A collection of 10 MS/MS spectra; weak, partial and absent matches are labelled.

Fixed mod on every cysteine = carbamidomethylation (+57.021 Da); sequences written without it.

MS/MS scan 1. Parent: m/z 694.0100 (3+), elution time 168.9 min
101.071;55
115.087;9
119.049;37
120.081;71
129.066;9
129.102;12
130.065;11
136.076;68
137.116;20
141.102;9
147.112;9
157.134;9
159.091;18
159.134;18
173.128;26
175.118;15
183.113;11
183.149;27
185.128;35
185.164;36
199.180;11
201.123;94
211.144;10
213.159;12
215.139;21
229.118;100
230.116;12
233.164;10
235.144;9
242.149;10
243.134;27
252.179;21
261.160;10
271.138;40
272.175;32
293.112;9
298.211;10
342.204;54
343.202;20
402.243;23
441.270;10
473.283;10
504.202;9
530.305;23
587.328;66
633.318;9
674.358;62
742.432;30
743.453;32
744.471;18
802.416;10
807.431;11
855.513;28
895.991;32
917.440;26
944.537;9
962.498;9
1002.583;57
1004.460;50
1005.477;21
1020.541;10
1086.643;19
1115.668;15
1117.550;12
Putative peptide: DLLVTGAYEISDQSGGAGGLR via the M+1 peak
Reliability: good
Close rivals: -
Formula: C88H143N25O33 | Source protein: Transmembrane emp24 domain-containing protein 10 (TMED10, P49755)
Identified fragments:
mz,ion
229.12,b2
201.12,a2
136.08,Y immonium
587.33,y7
674.36,y8
101.07,Q immonium
342.20,b3
1004.46,y11
917.44,y10
402.24,y4
530.31,y6
175.12,y1
1117.55,y12
441.27,b4
802.42,y9
473.28,y5
962.50,b9

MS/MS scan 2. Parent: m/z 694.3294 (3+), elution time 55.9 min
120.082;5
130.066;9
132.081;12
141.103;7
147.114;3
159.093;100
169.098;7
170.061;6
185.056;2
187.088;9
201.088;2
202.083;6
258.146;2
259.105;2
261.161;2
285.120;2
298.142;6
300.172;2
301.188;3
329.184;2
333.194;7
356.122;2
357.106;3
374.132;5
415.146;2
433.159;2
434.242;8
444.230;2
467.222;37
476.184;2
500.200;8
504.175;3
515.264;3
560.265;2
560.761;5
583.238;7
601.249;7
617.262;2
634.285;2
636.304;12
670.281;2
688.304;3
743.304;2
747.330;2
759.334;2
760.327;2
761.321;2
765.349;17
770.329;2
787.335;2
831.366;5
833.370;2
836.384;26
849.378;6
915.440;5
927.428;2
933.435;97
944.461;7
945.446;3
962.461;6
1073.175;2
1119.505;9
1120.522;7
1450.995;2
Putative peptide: SNGDFLASGLWPAESDTWK
Reliability: firm
Close rivals: -
Formula: C94H133N23O31 | Source protein: Protein EVI2A (EVI2A, P22794)
Identified fragments:
mz,ion
159.09,W immonium
933.44,y8
467.22,y8 2+
836.38,y7
765.35,y6
636.30,y5
1119.51,y9
434.24,y3
500.20,int PAESD
169.10,int PA
333.19,y2
141.10,int PA-CO
601.25,int PAESDT
944.46,b10-H2O
849.38,b9
962.46,b10
298.14,int PAE
202.08,b2
831.37,b9-H2O
120.08,F immonium
374.13,b4
147.11,y1
945.45,b10-NH3
357.11,b4-NH3
504.18,b5-NH3
688.30,b7-NH3
329.18,int LASG
444.23,int SGLW
634.29,b6
261.16,int FL
747.33,y6-H2O
185.06,b2-NH3
259.11,b3
356.12,b4-H2O
258.15,int SGL
433.16,int ESDT
300.17,int LW
560.27,y9 2+
617.26,b6-NH3
201.09,int AE

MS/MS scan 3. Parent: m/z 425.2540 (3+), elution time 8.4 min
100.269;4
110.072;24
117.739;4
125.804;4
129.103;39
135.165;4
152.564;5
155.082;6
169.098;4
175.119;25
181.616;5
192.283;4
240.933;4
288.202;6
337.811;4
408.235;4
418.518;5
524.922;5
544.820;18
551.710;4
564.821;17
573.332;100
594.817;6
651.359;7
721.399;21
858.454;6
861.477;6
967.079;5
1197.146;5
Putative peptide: KGPIRAPEHLR
Reliability: firm
Close rivals: -
Formula: C56H96N20O14 | Source protein: E3 ubiquitin-protein ligase RNF113A (RNF113A, O15541)
Identified fragments:
mz,ion
573.33,y10 2+
175.12,y1
110.07,H immonium
544.82,y9 2+
564.82,y10-NH3 2+
651.36,y5
288.20,y2
155.08,int GP
861.48,y7-NH3
408.24,y3-NH3
169.10,b2-NH3

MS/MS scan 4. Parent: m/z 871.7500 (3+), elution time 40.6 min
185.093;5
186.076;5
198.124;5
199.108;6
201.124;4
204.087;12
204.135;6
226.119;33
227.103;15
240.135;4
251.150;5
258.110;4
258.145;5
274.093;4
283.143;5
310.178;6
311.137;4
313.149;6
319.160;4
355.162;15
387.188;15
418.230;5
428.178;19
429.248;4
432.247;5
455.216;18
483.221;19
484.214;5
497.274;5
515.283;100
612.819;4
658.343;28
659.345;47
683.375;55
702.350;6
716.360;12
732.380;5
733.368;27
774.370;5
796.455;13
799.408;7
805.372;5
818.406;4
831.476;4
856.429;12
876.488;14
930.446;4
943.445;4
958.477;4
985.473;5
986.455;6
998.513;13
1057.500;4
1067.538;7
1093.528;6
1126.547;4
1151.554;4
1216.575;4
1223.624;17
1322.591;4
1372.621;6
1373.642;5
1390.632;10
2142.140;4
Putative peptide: IHPQQQ[Deamidated]PQEESSPQSDIPAPPSSK
Reliability: speculative
Close rivals: IHPQQ[Deamidated]QPQEESSPQSDIPAPPSSK [speculative]; IHPQ[Deamidated]QQPQEESSPQSDIPAPPSSK [speculative]; IHPQQQPQ[Deamidated]EESSPQSDIPAPPSSK [speculative]
The site of the modification is ambiguous.
Source protein: Neutrophil cytosol factor 2 (NCF2, P19878)
Identified fragments (top candidate):
mz,ion
515.28,y5
683.38,y7
733.37,b6
428.18,int PQSD
483.22,int PQQQ[Deamidated]
1223.62,y12
355.16,int QQ[Deamidated]P
796.46,y8
998.51,y10
1390.63,b12
313.15,int SPQ
1372.62,b12-H2O
418.23,y4
258.15,y5 2+
497.27,y5-H2O
251.15,b2
1216.58,b10
958.48,b8

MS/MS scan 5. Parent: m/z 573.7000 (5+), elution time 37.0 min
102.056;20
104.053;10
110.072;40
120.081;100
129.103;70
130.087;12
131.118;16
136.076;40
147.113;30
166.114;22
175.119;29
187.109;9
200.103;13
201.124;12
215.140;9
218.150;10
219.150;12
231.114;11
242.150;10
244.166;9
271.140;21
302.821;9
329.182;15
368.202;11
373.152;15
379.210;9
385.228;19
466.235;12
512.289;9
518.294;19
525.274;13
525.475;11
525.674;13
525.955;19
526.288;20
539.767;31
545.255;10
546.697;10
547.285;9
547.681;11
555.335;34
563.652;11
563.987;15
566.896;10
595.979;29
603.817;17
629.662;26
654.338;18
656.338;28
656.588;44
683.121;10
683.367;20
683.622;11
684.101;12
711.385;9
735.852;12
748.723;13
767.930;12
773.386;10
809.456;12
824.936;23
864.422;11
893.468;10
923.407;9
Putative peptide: LQHLENELTHDIITKFLENEDRR via the M+1 peak
Reliability: good
Close rivals: -
Formula: C124H199N37O41 | Source protein: Alpha-1-antitrypsin (SERPINA1, P01009)
Identified fragments:
mz,ion
120.08,F immonium
110.07,H immonium
539.77,y8 2+
175.12,y1
629.66,y15 3+
824.94,y13 2+
166.11,y2 2+
102.06,E immonium
518.29,int KFLE
654.34,y10 2+
603.82,y9 2+
525.67,y21 5+ 13C2
525.27,y21 5+
466.24,y7 2+
525.48,y21 5+ 13C
864.42,b7
242.15,b2
379.21,b3

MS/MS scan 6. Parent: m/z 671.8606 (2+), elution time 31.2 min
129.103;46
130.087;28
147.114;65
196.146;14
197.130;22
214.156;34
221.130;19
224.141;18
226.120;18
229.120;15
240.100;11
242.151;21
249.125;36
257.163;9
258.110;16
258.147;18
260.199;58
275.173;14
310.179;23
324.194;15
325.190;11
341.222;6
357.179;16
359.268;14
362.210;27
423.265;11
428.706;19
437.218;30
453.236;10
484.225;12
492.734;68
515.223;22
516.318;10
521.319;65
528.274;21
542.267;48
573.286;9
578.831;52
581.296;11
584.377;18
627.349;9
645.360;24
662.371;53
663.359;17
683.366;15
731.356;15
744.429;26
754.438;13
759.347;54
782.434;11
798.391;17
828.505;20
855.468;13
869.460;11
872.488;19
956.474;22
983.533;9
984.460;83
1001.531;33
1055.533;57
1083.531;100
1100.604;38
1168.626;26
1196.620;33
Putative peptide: QLVEQVEQIQK via the M+1 peak
Reliability: good
Close rivals: -
Formula: C58H100N16O20 | Source protein: Transmembrane emp24 domain-containing protein 9 (TMED9, Q9BVK6)
Identified fragments:
mz,ion
147.11,y1
662.37,parent-H2O 2+
129.10,y1-H2O
1100.60,y9
214.16,a2
1001.53,y8
130.09,y1-NH3
744.43,y6
645.36,y5
242.15,b2
872.49,y7
224.14,b2-H2O
258.15,y2-NH3
357.18,int VEQ
324.19,b3-NH3
275.17,y2
855.47,y7-NH3
581.30,b5-NH3
453.24,b4-NH3
516.32,y4
627.35,y5-H2O
257.16,y2-H2O
341.22,b3

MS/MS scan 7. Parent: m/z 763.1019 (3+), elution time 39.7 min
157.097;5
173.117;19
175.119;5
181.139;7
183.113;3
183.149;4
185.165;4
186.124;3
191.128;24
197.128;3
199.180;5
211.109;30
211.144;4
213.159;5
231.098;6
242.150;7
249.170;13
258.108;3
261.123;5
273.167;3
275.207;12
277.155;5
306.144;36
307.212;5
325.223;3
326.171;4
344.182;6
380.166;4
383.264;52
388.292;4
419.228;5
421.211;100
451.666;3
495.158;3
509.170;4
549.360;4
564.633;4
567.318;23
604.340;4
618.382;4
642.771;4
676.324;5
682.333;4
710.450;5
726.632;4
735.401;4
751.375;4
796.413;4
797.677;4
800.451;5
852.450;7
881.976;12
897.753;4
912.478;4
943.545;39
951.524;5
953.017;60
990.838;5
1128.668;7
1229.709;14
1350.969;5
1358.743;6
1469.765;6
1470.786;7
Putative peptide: LLRGYGIREVNLLNKEIMR
Reliability: tentative
Close rivals: -
Identified fragments:
mz,ion
953.02,y16 2+
1229.71,y10
1358.74,y11
199.18,a2
175.12,y1

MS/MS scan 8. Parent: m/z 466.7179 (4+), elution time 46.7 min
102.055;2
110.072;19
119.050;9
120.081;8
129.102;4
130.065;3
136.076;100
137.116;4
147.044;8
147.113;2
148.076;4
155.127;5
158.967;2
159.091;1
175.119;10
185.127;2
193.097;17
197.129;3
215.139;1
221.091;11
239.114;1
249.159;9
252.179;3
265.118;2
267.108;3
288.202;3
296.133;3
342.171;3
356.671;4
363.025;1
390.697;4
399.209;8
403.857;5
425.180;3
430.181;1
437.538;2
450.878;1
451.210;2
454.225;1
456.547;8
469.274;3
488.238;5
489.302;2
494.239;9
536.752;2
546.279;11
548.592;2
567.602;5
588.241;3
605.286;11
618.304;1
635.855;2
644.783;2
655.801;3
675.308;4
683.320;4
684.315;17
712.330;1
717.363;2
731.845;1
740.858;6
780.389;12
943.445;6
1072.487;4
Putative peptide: YGYIGTHEYPHFSHR
Reliability: firm
Close rivals: -
Formula: C87H114N24O23 | Source protein: 2'-5'-oligoadenylate synthase 1 (OAS1, P00973)
Identified fragments:
mz,ion
136.08,Y immonium
110.07,H immonium
193.10,a2
684.32,y11 2+
780.39,y6
605.29,y9 2+
546.28,y4
221.09,b2
175.12,y1
494.24,y12 3+
456.55,y11 3+
120.08,F immonium
399.21,y3
740.86,y12 2+
943.45,y7
403.86,y9 3+
567.60,y14 3+
675.31,y11-H2O 2+
390.70,y6 2+
1072.49,y8
655.80,y10 2+
267.11,int HE
425.18,int GTHE
342.17,y5 2+
296.13,int GTH
536.75,y8 2+
102.06,E immonium
437.54,y10 3+
548.59,y13 3+
239.11,int TH
731.85,y12-H2O 2+

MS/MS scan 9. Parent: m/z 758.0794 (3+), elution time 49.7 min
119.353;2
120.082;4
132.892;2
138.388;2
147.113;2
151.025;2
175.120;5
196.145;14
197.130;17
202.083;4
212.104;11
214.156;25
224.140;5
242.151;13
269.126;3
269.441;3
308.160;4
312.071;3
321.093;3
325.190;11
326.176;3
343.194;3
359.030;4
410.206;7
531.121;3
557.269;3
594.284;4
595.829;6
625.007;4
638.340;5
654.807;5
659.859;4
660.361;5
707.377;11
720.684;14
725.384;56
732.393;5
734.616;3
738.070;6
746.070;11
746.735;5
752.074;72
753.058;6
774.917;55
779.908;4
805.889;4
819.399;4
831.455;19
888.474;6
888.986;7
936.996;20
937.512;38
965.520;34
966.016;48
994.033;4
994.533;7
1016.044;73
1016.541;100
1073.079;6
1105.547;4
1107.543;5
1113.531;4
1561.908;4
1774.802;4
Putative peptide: QLTGPNLVMQSTGVLTATRER
Reliability: firm
Close rivals: -
Formula: C95H166N30O32S | Source protein: Protein EVI2A (EVI2A, P22794)
Identified fragments:
mz,ion
1016.54,y19 2+ 13C
1016.04,y19 2+
752.07,parent-H2O 3+
725.38,y13 2+
774.92,y14 2+
966.02,y18 2+ 13C
965.52,y18 2+
214.16,a2
937.00,y17 2+
831.46,y15 2+
242.15,b2
325.19,b3-H2O
212.10,int PN
707.38,b7-NH3
595.83,y11 2+
888.47,y16 2+
660.36,y12 2+ 13C
175.12,y1
224.14,b2-H2O
308.16,y5-NH3 2+
659.86,y12 2+
594.28,b6-NH3
343.19,b3
326.18,b3-NH3
269.13,int GPN

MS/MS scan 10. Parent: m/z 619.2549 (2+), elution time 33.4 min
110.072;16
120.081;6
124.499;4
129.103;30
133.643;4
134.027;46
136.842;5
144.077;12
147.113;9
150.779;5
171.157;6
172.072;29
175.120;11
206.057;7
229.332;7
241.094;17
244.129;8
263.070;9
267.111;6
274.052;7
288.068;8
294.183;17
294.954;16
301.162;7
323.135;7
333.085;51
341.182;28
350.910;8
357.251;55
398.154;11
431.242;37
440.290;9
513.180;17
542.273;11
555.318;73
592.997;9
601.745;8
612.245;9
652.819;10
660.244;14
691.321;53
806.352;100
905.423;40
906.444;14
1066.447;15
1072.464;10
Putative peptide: N[Deamidated]GCVDMEHFK
Reliability: firm
Close rivals: -
Formula: C51H76N14O18S2 | Source protein: 2-phosphoxylose phosphatase 1 (PXYLP1, Q8TE99)
Identified fragments:
mz,ion
806.35,y6
691.32,y5
333.09,b3
905.42,y7
431.24,y3
129.10,y1-H2O
513.18,int DMEH
294.18,y2
110.07,H immonium
542.27,y4-H2O
147.11,y1
120.08,F immonium

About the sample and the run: The specimen is from Homo sapiens. Enzyme used for proteolysis: trypsin. Fragmentation by HCD.